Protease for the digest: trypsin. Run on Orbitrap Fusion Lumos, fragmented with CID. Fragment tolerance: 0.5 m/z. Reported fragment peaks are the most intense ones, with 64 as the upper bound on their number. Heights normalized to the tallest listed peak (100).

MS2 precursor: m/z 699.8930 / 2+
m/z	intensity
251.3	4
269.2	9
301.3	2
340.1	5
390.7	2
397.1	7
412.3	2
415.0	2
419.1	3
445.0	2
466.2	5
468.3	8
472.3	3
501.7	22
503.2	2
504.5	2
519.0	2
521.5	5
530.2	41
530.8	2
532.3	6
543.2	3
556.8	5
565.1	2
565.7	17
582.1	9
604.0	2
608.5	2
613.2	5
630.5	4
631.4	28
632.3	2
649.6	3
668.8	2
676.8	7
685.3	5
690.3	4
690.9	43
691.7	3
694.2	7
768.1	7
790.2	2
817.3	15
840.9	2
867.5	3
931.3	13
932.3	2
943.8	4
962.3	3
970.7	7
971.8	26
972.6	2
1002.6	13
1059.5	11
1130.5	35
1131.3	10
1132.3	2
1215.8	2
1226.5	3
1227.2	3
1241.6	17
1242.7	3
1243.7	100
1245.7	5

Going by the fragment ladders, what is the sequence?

Precursor at m/z 699.8930 and 2+, hence neutral mass 1397.771 Da.

y ions in order from the C-terminus, measured from water plus a proton (19.018):
y2 269.2: +250.2 = a gap that fits H + L/I, or S + Y (order open)
y3 340.1: +70.9 = A
y4 397.1: +57.0 = G
y5 468.3: +71.2 = A
y6 582.1: +113.8 = N
y7 768.1: +186.0 = W
y8 867.5: +99.4 = V
Step from the last y ion to MH+: 531.3 = a gap that fits A + R, or L/I + N, or Q + V, after taking off the terminal +304.21 (order open)

b ions: N-terminus first, starting mass one proton (1.007):
b1 419.1: +418.1 = N with the terminal +304.21
b2 532.3: +113.2 = L/I
b3 631.4: +99.1 = V
b4 817.3: +185.9 = W
b5 931.3: +114.0 = N
b6 1002.6: +71.3 = A
b7 1059.5: +56.9 = G
b8 1130.5: +71.0 = A
b9 1243.7: +113.2 = L/I
The whole peptide (MH+ - H2O) lies 137.1 above the last b ion, matching H

[TMTpro]-NLVWNAGALH, calculated mass 1397.774 Da, is the peptide that was matched. The mass differences alone cannot distinguish L from I.

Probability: 0.99
Peaks accounted for:
1243.7 → b9
690.9 → p-H2O^2
1130.5 → b8
631.4 → b3
817.3 → b4
1002.6 → b6
931.3 → b5
1059.5 → b7
1131.3 → b8 13C
582.1 → y6
269.2 → y2
468.3 → y5
397.1 → y4
768.1 → y7
532.3 → b2
613.2 → b3-H2O
340.1 → y3
867.5 → y8
1226.5 → b9-NH3
419.1 → b1
565.1 → y6-NH3
632.3 → b3 13C
932.3 → b5 13C